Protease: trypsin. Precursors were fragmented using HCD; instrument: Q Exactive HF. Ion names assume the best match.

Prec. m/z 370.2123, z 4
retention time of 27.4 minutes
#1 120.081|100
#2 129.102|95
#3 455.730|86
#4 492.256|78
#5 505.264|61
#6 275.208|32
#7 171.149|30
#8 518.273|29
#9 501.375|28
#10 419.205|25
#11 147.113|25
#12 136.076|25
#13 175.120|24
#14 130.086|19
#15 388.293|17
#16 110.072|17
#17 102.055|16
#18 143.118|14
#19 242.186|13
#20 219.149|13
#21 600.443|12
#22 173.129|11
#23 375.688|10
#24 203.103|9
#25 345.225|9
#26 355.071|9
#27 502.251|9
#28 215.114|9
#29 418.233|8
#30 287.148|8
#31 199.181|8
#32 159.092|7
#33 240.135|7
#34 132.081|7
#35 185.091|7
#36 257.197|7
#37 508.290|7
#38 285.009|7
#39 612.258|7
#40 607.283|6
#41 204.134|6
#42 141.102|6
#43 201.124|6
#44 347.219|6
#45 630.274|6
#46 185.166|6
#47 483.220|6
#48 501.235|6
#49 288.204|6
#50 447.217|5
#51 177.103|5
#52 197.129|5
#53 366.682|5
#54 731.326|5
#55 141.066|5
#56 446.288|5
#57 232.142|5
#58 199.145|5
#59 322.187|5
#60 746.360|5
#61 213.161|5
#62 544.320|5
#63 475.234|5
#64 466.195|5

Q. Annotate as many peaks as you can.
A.
* 147.11 = y(1)
* 275.21 = y(2)
* 388.29 = y(3)
* 501.38 = y(4)
* 600.44 = y(5)
* 731.33 = b(6)
* 129.10 = y(1)-H2O
* 130.09 = y(1)-NH3
* 257.20 = y(2)-H2O
* 203.10 = a(2)
* 102.06 = imm E
* 120.08 = imm F

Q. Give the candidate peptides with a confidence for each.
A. TEKENEFVLIKK, probability 0.99

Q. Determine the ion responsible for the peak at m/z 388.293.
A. For m/z 388.293, the assignment is y(3): the last 3 residues (IKK), charge 1+.

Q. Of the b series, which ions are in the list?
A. b6.